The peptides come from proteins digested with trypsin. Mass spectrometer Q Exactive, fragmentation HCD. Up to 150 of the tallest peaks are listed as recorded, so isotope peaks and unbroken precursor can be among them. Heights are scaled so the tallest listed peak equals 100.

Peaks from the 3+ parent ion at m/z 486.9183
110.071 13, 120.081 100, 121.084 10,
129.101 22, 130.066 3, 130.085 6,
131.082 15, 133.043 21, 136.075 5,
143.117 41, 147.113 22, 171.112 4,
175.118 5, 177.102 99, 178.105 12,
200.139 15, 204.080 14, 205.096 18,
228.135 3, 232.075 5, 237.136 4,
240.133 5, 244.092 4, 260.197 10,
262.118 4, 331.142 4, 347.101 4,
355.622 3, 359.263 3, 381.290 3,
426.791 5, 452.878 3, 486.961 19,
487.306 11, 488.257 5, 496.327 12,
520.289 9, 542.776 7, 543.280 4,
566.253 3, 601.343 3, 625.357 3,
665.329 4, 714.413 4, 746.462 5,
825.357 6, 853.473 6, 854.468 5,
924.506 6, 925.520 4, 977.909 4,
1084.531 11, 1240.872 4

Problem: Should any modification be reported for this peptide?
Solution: Yes, record carbamidomethylation on C5.

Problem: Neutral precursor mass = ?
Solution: (m/z − 1.00728) × 3 = 1457.733 Da.

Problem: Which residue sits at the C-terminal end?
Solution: Lysine (K)

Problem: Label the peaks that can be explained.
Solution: 110.071: immonium H | 120.081: immonium F | 121.084: immonium F 13C | 129.101: y1-H2O | 130.085: y1-NH3 | 133.043: immonium C(cam) | 143.117: internal-GI-CO | 147.113: y1 | 171.112: internal-GI | 177.102: a2 | 178.105: a2 13C | 204.080: internal-C(cam)A-CO | 205.096: b2 | 232.075: internal-C(cam)A | 260.197: y2 | 262.118: b3 | 331.142: internal-GIC(cam) | 347.101: internal-C(cam)AD | 359.263: y3 | 496.327: y4 | 542.776: y9++ | 543.280: y9++ 13C | 625.357: y5 | 853.473: y7 | 924.506: y8 | 1084.531: y9

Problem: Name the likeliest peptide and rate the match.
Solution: GFGIC(cam)ADLEHVLK
Assignment confidence: firm